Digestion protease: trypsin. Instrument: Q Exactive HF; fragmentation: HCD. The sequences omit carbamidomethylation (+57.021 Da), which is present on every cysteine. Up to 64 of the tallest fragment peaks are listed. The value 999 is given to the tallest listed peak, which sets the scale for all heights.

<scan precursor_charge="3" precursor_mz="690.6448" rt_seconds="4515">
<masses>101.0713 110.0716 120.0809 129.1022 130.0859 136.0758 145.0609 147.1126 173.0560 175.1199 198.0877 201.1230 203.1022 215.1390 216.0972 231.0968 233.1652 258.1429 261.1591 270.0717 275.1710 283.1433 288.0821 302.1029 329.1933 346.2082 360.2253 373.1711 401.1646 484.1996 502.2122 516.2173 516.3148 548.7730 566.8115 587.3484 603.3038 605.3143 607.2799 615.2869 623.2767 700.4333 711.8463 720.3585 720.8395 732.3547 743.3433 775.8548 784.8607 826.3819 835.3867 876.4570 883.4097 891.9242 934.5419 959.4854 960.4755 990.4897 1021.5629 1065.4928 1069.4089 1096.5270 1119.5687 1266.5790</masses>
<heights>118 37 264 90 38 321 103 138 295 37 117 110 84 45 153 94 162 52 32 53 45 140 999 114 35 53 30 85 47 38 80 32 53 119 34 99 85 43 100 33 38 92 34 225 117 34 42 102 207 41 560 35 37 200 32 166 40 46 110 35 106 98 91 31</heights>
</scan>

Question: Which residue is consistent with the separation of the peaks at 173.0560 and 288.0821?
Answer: That is a gap of 115.0261, so it matches aspartate (D) (residue mass 115.0269).

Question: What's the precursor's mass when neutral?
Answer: That works out to 2068.913 Da: (m/z − 1.00728) × 3.

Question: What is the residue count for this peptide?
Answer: 18 amino acid residues.

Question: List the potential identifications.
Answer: N(deam)GDLTEDDLHNLEEQAQK, 0.98

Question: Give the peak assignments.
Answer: immonium Q 101.0713, immonium H 110.0716, y1-H2O 129.1022, y1-NH3 130.0859, a2 145.0609, y1 147.1126, b2 173.0560, internal TE-CO 203.1022, internal LT 215.1390, internal TE 231.0968, y2-NH3 258.1429, b3-H2O 270.0717, y2 275.1710, b3 288.0821, y3 346.2082, a4 373.1711, b4 401.1646, b5-H2O 484.1996, b5 502.2122, y9 2+ 548.7730, y5 603.3038, y10 2+ 605.3143, y6 732.3547, y13-H2O 2+ 775.8548, y13 2+ 784.8607, y14-H2O 2+ 826.3819, y14 2+ 835.3867, y15-NH3 2+ 883.4097, y15 2+ 891.9242, y8 959.4854, y9 1096.5270

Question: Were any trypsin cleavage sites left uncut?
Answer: No.

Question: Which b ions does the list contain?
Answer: b2, b3, b4 and b5.